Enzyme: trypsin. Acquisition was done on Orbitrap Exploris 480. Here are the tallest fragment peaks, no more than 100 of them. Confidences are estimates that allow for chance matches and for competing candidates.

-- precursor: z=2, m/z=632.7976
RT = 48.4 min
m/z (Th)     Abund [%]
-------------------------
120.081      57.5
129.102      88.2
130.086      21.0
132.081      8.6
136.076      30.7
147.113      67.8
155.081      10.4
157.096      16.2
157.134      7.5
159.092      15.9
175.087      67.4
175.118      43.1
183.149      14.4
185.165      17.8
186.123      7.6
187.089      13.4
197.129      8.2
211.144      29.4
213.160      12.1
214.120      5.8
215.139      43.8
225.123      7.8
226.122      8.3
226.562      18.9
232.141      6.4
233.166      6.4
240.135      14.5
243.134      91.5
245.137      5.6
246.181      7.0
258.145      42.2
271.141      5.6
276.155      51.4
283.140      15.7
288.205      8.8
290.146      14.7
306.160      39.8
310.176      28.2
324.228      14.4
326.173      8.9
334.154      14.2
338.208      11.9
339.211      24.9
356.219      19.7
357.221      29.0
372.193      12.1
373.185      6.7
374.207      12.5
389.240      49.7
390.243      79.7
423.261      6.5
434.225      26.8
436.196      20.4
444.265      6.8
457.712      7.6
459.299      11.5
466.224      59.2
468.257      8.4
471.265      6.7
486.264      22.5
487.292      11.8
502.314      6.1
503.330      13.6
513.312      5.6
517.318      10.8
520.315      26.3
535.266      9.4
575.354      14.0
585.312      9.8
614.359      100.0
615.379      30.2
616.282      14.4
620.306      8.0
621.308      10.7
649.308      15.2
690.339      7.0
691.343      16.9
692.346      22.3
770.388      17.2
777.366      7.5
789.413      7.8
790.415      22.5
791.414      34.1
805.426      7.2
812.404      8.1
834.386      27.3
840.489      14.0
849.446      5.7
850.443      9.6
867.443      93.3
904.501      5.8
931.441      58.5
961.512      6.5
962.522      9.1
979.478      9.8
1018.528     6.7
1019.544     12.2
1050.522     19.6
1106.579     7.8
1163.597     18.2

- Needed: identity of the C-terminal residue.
  R, that is, arginine.

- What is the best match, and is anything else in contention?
  FWPGQNVGM[Oxidation]GR
Chance of being right: 0.99
Competing matches: none

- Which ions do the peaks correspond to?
  175.118: y1+, 232.141: y2+, 436.196: y4+, 535.266: y5+, 649.308: y6+, 777.366: y7+, 834.386: y8+, 931.441: y9+, 466.224: y9++, 334.154: b2+, 616.282: b5+, 471.265: y5-CH4SO+, 585.312: y6-CH4SO+, 770.388: y8-CH4SO+, 867.443: y9-CH4SO+, 434.225: y9-CH4SO++, 457.712: y9-NH3++, 306.160: a2+, 120.081: F immonium, 159.092: W immonium

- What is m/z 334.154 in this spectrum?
  For m/z 334.154, the assignment is b2+: the first 2 residues (FW), charge 1+.